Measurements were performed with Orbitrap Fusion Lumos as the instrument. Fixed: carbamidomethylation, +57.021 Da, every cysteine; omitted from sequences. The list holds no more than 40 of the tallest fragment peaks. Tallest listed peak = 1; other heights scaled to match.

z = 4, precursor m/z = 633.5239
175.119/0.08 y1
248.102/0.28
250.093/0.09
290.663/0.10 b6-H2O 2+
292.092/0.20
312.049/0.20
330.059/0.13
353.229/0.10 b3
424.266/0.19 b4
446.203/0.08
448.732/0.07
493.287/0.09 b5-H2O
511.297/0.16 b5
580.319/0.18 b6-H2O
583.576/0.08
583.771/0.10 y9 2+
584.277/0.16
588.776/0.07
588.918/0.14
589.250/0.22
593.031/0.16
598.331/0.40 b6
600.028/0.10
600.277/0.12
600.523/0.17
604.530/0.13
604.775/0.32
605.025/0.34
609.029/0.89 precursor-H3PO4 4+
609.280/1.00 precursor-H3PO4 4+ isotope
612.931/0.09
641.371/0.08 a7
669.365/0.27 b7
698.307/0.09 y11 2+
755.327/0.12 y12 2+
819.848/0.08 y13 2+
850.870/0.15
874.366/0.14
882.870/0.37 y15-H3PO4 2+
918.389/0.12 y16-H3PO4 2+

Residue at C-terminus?
Arginine (R).

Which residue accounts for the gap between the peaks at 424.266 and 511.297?
Gap 87.031: serine (S), residue mass 87.032.

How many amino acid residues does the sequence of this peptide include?
The peptide has 22 residues.

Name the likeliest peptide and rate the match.
RPVASSAGS(+79.97)ENNDHLDDM(+15.99)NHLR
ID confidence: very high, 98%

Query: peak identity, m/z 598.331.
Peak at m/z 598.331, assigned b6: the first 6 residues (RPVASS), charge 1+.